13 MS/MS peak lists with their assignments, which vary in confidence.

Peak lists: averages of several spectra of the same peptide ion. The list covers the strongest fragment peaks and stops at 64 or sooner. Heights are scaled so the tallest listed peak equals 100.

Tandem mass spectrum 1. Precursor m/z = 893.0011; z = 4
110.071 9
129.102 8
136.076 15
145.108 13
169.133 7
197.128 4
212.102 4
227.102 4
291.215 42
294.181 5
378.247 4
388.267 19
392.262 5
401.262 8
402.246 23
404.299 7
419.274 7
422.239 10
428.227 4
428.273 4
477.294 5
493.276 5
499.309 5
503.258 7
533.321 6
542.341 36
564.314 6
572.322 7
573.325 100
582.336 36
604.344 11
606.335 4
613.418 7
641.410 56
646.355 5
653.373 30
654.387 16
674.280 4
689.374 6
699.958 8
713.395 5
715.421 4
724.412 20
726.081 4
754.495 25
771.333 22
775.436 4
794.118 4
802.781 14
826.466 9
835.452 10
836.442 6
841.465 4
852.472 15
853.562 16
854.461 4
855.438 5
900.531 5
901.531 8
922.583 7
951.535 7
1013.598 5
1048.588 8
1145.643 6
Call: [+144.1021]-LLGNVLVC[+57.0215]VLAHHFGK[+144.1021]EFTPPVQAAYQK[+144.1021] (high, 99%)
Chemical formula: C158[13C]9H262N41[15N]3O40S
Explained peaks: 291.215 -> y1 | 419.274 -> y2 | 582.336 -> y3 | 653.373 -> y4 | 724.412 -> y5 | 852.472 -> y6 | 951.535 -> y7 | 1048.588 -> y8 | 1145.643 -> y9 | 573.325 -> y9(2+) | 542.341 -> b4 | 641.410 -> b5 | 754.495 -> b6 | 853.562 -> b7 | 1013.598 -> b8 | 726.081 -> b17(3+) | 401.262 -> y2-H2O | 402.246 -> y2-NH3 | 613.418 -> a5 | 169.133 -> internal PV-CO | 197.128 -> internal PV | 294.181 -> internal PPV | 422.239 -> internal PPVQ | 477.294 -> internal FGK[+144.1021] | 493.276 -> internal PPVQA | 564.314 -> internal PPVQAA | 606.335 -> internal FGK[+144.1021]E | 110.071 -> immonium H | 136.076 -> immonium Y | 145.108 -> intact tag | 654.387 -> y4 iso1

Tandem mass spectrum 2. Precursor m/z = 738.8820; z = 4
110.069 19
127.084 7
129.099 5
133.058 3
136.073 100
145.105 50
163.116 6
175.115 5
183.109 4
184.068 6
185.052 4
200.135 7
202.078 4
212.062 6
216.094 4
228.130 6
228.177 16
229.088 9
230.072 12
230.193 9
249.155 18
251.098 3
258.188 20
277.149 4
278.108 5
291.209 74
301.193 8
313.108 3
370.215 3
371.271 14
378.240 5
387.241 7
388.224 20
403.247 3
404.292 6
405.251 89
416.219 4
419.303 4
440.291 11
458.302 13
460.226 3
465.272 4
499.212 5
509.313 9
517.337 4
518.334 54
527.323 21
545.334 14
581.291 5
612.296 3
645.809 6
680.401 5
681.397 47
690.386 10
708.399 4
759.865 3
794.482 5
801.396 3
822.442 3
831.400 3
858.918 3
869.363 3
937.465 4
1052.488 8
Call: [+144.1021]-ILSSYNDDYNK[+144.1021]NNTNNIYINK[+144.1021] (high, 99%)
Chemical formula: C121[13C]9H202N33[15N]3O42
Explained peaks: 291.209 -> y1 | 405.251 -> y2 | 518.334 -> y3 | 681.397 -> y4 | 794.482 -> y5 | 258.188 -> b1 | 371.271 -> b2 | 458.302 -> b3 | 545.334 -> b4 | 708.399 -> b5 | 822.442 -> b6 | 937.465 -> b7 | 1052.488 -> b8 | 801.396 -> b11(2+) | 387.241 -> y2-H2O | 388.224 -> y2-NH3 | 440.291 -> b3-H2O | 527.323 -> b4-H2O | 690.386 -> b5-H2O | 230.193 -> a1 | 517.337 -> a4 | 680.401 -> a5 | 200.135 -> internal NI-CO | 202.078 -> internal ND-CO | 216.094 -> internal NT | 228.130 -> internal NI | 229.088 -> internal NN | 230.072 -> internal ND | 249.155 -> internal IY-CO | 251.098 -> internal SY | 277.149 -> internal IY | 278.108 -> internal YN | 136.073 -> immonium Y | 145.105 -> intact tag

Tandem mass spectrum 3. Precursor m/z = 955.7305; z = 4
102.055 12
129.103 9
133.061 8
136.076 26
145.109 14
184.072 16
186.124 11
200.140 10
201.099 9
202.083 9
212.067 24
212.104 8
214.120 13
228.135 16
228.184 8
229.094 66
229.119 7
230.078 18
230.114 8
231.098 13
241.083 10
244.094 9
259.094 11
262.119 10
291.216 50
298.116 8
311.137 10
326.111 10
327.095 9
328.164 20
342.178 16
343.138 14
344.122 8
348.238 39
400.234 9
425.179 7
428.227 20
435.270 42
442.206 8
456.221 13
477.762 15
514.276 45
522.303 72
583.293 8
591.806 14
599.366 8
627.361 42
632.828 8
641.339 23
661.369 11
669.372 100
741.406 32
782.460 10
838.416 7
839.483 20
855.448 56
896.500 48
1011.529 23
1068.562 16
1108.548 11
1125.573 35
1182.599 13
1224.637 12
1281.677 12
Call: [+144.1021]-GPTNINNVNNVNNVNNNIFNNSAVNNGGIFSSGK[+144.1021] (fairly high, 90%)
Chemical formula: C155[13C]6H255N51[15N]2O55
Explained peaks: 291.216 -> y1 | 348.238 -> y2 | 435.270 -> y3 | 522.303 -> y4 | 669.372 -> y5 | 782.460 -> y6 | 839.483 -> y7 | 896.500 -> y8 | 400.234 -> b3 | 514.276 -> b4 | 627.361 -> b5 | 741.406 -> b6 | 855.448 -> b7 | 1068.562 -> b9 | 1182.599 -> b10 | 1281.677 -> b11 | 838.416 -> b7-NH3 | 599.366 -> a5 | 184.072 -> internal NS-H2O | 186.124 -> internal NV-CO | 200.140 -> internal NI-CO | 201.099 -> internal NN-CO | 202.083 -> internal NS | 214.120 -> internal NV | 228.135 -> internal NI | 229.094 -> internal NN | 262.119 -> internal FN | 328.164 -> internal NNV | 342.178 -> internal NIN | 343.138 -> internal NNN | 442.206 -> internal NNVN | 456.221 -> internal NINN | 145.109 -> intact tag

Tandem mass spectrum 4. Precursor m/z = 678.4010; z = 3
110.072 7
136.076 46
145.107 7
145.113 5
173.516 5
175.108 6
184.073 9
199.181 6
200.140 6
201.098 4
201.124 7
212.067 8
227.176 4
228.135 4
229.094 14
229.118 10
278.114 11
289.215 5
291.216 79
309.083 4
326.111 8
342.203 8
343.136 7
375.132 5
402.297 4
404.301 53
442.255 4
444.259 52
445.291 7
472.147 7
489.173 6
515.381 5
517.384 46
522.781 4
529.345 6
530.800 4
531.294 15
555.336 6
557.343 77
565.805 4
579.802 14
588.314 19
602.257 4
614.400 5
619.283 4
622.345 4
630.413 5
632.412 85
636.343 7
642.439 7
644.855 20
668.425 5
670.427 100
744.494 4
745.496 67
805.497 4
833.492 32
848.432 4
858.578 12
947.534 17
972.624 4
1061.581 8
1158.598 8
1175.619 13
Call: [+144.1021]-LADLLYNNNLIDLIK[+144.1021] (high, 99%)
Chemical formula: C88[13C]6H157N21[15N]2O26
Explained peaks: 291.216 -> y1 | 404.301 -> y2 | 517.384 -> y3 | 632.412 -> y4 | 745.496 -> y5 | 858.578 -> y6 | 972.624 -> y7 | 444.259 -> b3 | 557.343 -> b4 | 670.427 -> b5 | 833.492 -> b6 | 947.534 -> b7 | 1061.581 -> b8 | 1175.619 -> b9 | 614.400 -> y4-H2O | 1158.598 -> b9-NH3 | 529.345 -> a4 | 642.439 -> a5 | 805.497 -> a6 | 199.181 -> internal LL-CO | 200.140 -> internal NL-CO | 201.098 -> internal NN-CO | 201.124 -> internal DL-CO | 227.176 -> internal LL | 228.135 -> internal NL | 229.094 -> internal NN | 229.118 -> internal DL | 278.114 -> internal YN | 342.203 -> internal DLL | 343.136 -> internal NNN | 136.076 -> immonium Y | 145.107 -> intact tag

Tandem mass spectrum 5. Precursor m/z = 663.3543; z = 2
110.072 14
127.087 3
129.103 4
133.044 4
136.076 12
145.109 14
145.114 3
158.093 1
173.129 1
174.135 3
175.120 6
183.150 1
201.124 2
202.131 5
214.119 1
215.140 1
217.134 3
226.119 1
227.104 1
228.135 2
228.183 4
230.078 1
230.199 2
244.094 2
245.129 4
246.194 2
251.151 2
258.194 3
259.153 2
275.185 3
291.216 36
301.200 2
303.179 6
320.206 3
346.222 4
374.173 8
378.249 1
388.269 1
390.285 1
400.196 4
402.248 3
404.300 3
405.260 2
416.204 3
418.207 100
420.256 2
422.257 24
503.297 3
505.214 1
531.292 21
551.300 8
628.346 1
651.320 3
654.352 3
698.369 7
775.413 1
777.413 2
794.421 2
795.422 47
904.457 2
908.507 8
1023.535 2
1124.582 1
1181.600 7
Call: [+144.1021]-GTDIPFEMK[+144.1021] (high, 99%)
Chemical formula: C54[13C]6H96N12[15N]2O17S
Explained peaks: 291.216 -> y1 | 422.257 -> y2 | 551.300 -> y3 | 698.369 -> y4 | 795.422 -> y5 | 908.507 -> y6 | 1023.535 -> y7 | 1124.582 -> y8 | 202.131 -> b1 | 303.179 -> b2 | 418.207 -> b3 | 531.292 -> b4 | 628.346 -> b5 | 775.413 -> b6 | 904.457 -> b7 | 777.413 -> y5-H2O | 400.196 -> b3-H2O | 174.135 -> a1 | 275.185 -> a2 | 503.297 -> a4 | 654.352 -> parent-H2O(2+) | 217.134 -> internal PF-CO | 245.129 -> internal PF | 374.173 -> internal PFE | 505.214 -> internal PFEM | 145.109 -> intact tag

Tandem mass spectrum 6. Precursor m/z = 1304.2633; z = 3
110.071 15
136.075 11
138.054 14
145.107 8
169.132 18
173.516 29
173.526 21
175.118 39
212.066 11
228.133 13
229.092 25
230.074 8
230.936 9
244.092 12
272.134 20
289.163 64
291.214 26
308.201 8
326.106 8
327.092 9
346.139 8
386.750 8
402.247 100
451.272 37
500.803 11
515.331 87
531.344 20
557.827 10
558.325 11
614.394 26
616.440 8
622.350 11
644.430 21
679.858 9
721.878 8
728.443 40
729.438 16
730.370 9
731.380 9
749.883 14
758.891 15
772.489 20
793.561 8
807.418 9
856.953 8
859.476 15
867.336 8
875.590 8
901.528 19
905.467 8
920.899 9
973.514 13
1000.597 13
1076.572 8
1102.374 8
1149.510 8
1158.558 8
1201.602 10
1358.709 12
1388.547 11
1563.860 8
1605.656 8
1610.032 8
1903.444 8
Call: [+144.1021]-K[+144.1021]NIQEVNEDTGPVNEQS[+79.9663]DDDNNNNMNVIINR (high, 99%)
Chemical formula: C149[13C]6H253N48[15N]2O64PS
Explained peaks: 175.118 -> y1 | 289.163 -> y2 | 402.247 -> y3 | 515.331 -> y4 | 614.394 -> y5 | 728.443 -> y6 | 859.476 -> y7 | 973.514 -> y8 | 1201.602 -> y10 | 531.344 -> b2 | 644.430 -> b3 | 772.489 -> b4 | 386.750 -> b4(2+) | 901.528 -> b5 | 451.272 -> b5(2+) | 1000.597 -> b6 | 500.803 -> b6(2+) | 557.827 -> b7(2+) | 622.350 -> b8(2+) | 1358.709 -> b9 | 679.858 -> b9(2+) | 730.370 -> b10(2+) | 758.891 -> b11(2+) | 807.418 -> b12(2+) | 856.953 -> b13(2+) | 272.134 -> y2-NH3 | 721.878 -> b10-NH3(2+) | 749.883 -> b11-H2O(2+) | 905.467 -> b14-NH3(2+) | 616.440 -> a3 | 228.133 -> internal NI | 229.092 -> internal NN | 230.074 -> internal DN | 244.092 -> internal NE | 145.107 -> intact tag | 558.325 -> b7(2+) iso1 | 729.438 -> y6 iso1

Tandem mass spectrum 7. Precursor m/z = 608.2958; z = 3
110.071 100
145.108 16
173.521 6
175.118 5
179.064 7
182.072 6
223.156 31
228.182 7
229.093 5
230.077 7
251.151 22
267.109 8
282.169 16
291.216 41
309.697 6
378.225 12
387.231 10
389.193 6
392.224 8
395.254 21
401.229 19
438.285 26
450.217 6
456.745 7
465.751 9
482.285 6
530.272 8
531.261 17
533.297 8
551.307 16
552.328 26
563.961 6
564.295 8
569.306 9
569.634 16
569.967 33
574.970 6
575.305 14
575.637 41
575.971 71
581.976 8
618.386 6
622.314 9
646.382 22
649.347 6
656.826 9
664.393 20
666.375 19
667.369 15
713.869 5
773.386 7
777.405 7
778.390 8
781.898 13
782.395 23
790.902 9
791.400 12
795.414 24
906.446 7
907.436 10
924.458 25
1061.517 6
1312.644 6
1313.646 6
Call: [+144.1021]-HISS[+79.9663]IHEENNFK[+144.1021] (fairly high, 95%)
Chemical formula: C71[13C]6H120N21[15N]2O26P
Explained peaks: 291.216 -> y1 | 438.285 -> y2 | 552.328 -> y3 | 666.375 -> y4 | 795.414 -> y5 | 924.458 -> y6 | 1061.517 -> y7 | 531.261 -> y7(2+) | 282.169 -> b1 | 395.254 -> b2 | 482.285 -> b3 | 450.217 -> b6(2+) | 649.347 -> y4-NH3 | 777.405 -> y5-H2O | 778.390 -> y5-NH3 | 906.446 -> y6-H2O | 907.436 -> y6-NH3 | 622.314 -> y9-H3PO4(2+) | 551.307 -> b4-H3PO4 | 664.393 -> b5-H3PO4 | 401.229 -> b6-H3PO4(2+) | 465.751 -> b7-H3PO4(2+) | 530.272 -> b8-H3PO4(2+) | 575.637 -> parent-H3PO4(3+) | 223.156 -> internal IH-CO | 229.093 -> internal NN | 251.151 -> internal IH | 267.109 -> internal HE | 110.071 -> immonium H | 145.108 -> intact tag | 575.971 -> parent-H3PO4(3+) iso1 | 667.369 -> y4 iso1

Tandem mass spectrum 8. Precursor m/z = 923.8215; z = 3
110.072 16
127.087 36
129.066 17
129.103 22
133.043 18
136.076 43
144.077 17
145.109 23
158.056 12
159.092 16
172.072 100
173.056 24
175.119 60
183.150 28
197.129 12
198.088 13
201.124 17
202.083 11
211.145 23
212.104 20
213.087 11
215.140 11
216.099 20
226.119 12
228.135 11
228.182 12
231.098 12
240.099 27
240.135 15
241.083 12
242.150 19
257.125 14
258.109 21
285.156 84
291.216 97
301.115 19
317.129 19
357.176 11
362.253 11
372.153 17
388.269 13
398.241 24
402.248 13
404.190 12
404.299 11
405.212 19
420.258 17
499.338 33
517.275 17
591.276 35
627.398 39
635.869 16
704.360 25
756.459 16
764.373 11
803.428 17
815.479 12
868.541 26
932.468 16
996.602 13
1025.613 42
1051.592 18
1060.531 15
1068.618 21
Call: [+144.1021]-LGALQQLQQQSQELQEVLGETER (high, 99%)
Chemical formula: C114[13C]3H197N34[15N]O42
Explained peaks: 175.119 -> y1 | 405.212 -> y3 | 591.276 -> y5 | 704.360 -> y6 | 803.428 -> y7 | 932.468 -> y8 | 1060.531 -> y9 | 499.338 -> b4 | 627.398 -> b5 | 868.541 -> b7 | 996.602 -> b8 | 242.150 -> internal GAL | 357.176 -> internal QEV | 145.109 -> intact tag

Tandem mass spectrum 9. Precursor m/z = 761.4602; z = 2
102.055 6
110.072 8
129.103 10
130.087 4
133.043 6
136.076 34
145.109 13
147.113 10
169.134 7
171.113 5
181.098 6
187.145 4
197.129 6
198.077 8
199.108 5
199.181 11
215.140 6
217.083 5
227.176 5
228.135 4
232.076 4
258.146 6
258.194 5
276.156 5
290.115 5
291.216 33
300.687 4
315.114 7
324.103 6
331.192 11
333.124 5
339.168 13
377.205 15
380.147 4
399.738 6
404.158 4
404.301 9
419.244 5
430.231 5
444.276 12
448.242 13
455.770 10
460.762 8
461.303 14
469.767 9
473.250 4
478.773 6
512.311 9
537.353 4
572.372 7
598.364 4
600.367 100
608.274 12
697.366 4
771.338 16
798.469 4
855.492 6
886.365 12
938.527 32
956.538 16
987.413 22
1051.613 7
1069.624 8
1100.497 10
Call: [+144.1021]-LIDLLLYNEK[+144.1021] (fairly high, 90%)
Chemical formula: C66[13C]6H120N14[15N]2O19
Explained peaks: 291.216 -> y1 | 697.366 -> y4 | 258.194 -> b1 | 102.055 -> immonium E | 136.076 -> immonium Y | 145.109 -> intact tag

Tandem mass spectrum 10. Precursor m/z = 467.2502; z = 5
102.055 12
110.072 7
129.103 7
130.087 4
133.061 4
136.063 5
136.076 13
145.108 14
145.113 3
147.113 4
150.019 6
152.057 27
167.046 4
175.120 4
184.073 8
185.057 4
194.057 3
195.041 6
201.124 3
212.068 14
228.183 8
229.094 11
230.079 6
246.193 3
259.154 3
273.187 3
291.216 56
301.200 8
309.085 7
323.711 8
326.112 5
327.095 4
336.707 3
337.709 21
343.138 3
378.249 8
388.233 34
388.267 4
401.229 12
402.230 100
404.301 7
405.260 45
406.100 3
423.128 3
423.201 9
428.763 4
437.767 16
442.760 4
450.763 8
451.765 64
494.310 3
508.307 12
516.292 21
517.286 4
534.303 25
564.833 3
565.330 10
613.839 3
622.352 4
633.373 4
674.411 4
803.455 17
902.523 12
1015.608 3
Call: [+144.1021]-K[+144.1021]QEEVINNNNNNVENK[+144.1021] (high, 99%)
Chemical formula: C88[13C]9H162N29[15N]3O34
Explained peaks: 291.216 -> y1 | 405.260 -> y2 | 534.303 -> y3 | 633.373 -> y4 | 273.187 -> b2(2+) | 674.411 -> b3 | 337.709 -> b3(2+) | 803.455 -> b4 | 402.230 -> b4(2+) | 902.523 -> b5 | 451.765 -> b5(2+) | 1015.608 -> b6 | 508.307 -> b6(2+) | 565.330 -> b7(2+) | 622.352 -> b8(2+) | 388.233 -> y2-NH3 | 516.292 -> y3-H2O | 442.760 -> b5-H2O(2+) | 613.839 -> b8-NH3(2+) | 229.094 -> internal NN | 343.138 -> internal NNN | 102.055 -> immonium E | 145.108 -> intact tag

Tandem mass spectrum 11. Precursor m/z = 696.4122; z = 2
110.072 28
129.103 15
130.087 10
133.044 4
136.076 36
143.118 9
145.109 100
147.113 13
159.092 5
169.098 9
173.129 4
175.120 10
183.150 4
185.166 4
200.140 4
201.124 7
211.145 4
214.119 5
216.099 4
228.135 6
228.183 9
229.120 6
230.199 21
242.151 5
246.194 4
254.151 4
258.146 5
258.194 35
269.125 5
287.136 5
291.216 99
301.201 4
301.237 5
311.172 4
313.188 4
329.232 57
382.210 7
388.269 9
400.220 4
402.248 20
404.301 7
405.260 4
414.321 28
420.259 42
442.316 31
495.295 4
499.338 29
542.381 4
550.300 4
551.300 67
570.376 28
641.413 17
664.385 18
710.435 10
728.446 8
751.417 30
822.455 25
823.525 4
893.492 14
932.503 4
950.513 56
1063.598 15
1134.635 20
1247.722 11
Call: [+144.1021]-IAIGAASIMEK[+144.1021] (high, 99%)
Chemical formula: C56[13C]6H110N14[15N]2O17S | Species: Plasmodium falciparum
Explained peaks: 291.216 -> y1 | 420.259 -> y2 | 551.300 -> y3 | 664.385 -> y4 | 751.417 -> y5 | 822.455 -> y6 | 893.492 -> y7 | 950.513 -> y8 | 1063.598 -> y9 | 1134.635 -> y10 | 258.194 -> b1 | 329.232 -> b2 | 442.316 -> b3 | 499.338 -> b4 | 570.376 -> b5 | 641.413 -> b6 | 728.446 -> b7 | 402.248 -> y2-H2O | 932.503 -> y8-H2O | 710.435 -> b7-H2O | 823.525 -> b8-H2O | 230.199 -> a1 | 301.237 -> a2 | 414.321 -> a3 | 542.381 -> a5 | 173.129 -> internal SI-CO | 201.124 -> internal SI | 242.151 -> internal AIG | 287.136 -> internal GAAS | 313.188 -> internal AIGA | 145.109 -> intact tag

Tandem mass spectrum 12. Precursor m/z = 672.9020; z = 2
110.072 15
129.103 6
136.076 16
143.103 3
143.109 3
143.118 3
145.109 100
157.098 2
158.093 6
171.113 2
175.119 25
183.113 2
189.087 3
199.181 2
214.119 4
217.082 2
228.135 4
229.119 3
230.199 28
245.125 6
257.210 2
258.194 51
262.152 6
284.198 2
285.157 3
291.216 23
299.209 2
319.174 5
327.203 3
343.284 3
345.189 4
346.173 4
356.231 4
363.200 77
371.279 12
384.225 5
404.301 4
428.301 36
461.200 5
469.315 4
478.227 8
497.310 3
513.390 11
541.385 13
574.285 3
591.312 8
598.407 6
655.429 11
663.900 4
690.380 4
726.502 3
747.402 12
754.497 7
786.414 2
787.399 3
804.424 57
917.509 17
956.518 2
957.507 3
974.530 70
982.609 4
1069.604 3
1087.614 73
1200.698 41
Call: [+144.1021]-IIGLGGVLDTSR (high, 99%)
Chemical formula: C56[13C]3H105N16[15N]O18
Explained peaks: 175.119 -> y1 | 262.152 -> y2 | 363.200 -> y3 | 478.227 -> y4 | 591.312 -> y5 | 690.380 -> y6 | 747.402 -> y7 | 804.424 -> y8 | 917.509 -> y9 | 974.530 -> y10 | 1087.614 -> y11 | 258.194 -> b1 | 371.279 -> b2 | 428.301 -> b3 | 541.385 -> b4 | 598.407 -> b5 | 655.429 -> b6 | 754.497 -> b7 | 982.609 -> b9 | 158.093 -> y1-NH3 | 245.125 -> y2-NH3 | 345.189 -> y3-H2O | 346.173 -> y3-NH3 | 461.200 -> y4-NH3 | 574.285 -> y5-NH3 | 786.414 -> y8-H2O | 787.399 -> y8-NH3 | 956.518 -> y10-H2O | 957.507 -> y10-NH3 | 1069.604 -> y11-H2O | 230.199 -> a1 | 343.284 -> a2 | 513.390 -> a4 | 726.502 -> a7 | 663.900 -> parent-H2O(2+) | 129.103 -> internal GV-CO | 143.118 -> internal IG-CO | 157.098 -> internal GV | 171.113 -> internal IG | 189.087 -> internal TS | 214.119 -> internal GGV | 217.082 -> internal DT | 228.135 -> internal GLG | 229.119 -> internal LD | 284.198 -> internal IGL | 285.157 -> internal GLGG | 327.203 -> internal LGGV | 145.109 -> intact tag

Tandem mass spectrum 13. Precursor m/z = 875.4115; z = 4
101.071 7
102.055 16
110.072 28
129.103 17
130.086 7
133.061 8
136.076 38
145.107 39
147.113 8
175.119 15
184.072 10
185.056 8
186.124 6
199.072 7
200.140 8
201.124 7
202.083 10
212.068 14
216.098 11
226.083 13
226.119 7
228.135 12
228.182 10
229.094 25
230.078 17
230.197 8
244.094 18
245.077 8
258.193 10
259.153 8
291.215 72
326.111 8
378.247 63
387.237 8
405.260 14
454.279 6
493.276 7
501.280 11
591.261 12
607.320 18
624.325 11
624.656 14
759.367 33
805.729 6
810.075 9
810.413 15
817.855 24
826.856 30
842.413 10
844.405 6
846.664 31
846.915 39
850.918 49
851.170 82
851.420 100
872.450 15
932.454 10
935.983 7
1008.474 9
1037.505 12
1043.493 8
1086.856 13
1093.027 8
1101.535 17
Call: [+144.1021]-IENEELNNVESDK[+144.1021]YK[+144.1021]S[+79.9663]ENEDNDSK[+144.1021] (medium, 80%) / [+144.1021]-IENEELNNVES[+79.9663]DK[+144.1021]YK[+144.1021]SENEDNDSK[+144.1021] (very low, 10%) / [+144.1021]-IENEELNNVESDK[+144.1021]Y[+79.9663]K[+144.1021]SENEDNDSK[+144.1021] (very low, 5%)
Explained peaks (first sequence): 291.215 -> y1 | 378.247 -> y2 | 493.276 -> y3 | 607.320 -> y4 | 258.193 -> b1 | 387.237 -> b2 | 501.280 -> b3 | 759.367 -> b5 | 872.450 -> b6 | 935.983 -> y12-H3PO4(2+) | 1101.535 -> y15-H3PO4(2+) | 230.197 -> a1 | 850.918 -> parent-H3PO4(4+) | 102.055 -> immonium E | 136.076 -> immonium Y | 145.107 -> intact tag | 851.170 -> parent-H3PO4(4+) iso1 | 851.420 -> parent-H3PO4(4+) iso2

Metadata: This sample is of Plasmodium falciparum origin. Ions fragmented via HCD.